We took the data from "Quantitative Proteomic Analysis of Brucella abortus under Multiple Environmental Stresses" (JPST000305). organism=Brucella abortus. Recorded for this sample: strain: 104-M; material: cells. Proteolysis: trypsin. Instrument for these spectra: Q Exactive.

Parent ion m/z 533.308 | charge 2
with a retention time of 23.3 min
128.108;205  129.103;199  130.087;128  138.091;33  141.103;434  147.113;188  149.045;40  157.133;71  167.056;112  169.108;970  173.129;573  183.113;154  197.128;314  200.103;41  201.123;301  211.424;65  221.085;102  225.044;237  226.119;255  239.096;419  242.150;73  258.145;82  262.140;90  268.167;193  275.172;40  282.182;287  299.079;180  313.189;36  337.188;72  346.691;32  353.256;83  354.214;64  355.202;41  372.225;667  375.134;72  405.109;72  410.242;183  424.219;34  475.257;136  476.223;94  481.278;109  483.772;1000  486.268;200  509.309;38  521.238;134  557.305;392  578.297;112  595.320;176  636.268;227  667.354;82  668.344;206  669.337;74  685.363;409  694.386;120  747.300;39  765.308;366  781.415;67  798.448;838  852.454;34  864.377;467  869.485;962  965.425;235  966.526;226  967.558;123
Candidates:
#1 VPALQANPQK [high]
Modified residues: none
Theoretical neutral mass: 1064.5978 Da
Share of listed intensity explained: 53%
Backbone bonds with an ion: 9 of 9
Protein match: Small ribosomal subunit protein uS12 (rpsL, Q57CQ3)
Protein positions: 21-30
Taxon: Brucella abortus
Observed mass: 1064.601 Da
Residues whose order the peaks leave open: none
Peak annotations:
- 483.772: y9^2
- 869.485: y8
- 798.448: y7
- 372.225: y3
- 685.363: y6
- 557.305: y5
- 197.128: b2
- 282.182: internal PAL
- 226.119: internal PQ
- 668.344: y6-NH3
- 486.268: y4
- 129.103: y1-H2O
- 268.167: b3
- 147.113: y1
- 410.242: internal PALQ
- 595.320: internal PALQAN
- 475.257: y9-NH3^2
- 130.087: y1-NH3
- 694.386: b7
- 481.278: internal PALQA
- 258.145: y2-NH3
- 242.150: internal LQ
- 781.415: y7-NH3
- 354.214: y3-H2O
- 200.103: internal QA
- 355.202: y3-NH3
- 275.172: y2
- 509.309: b5
- 313.189: internal ALQ
- 852.454: y8-NH3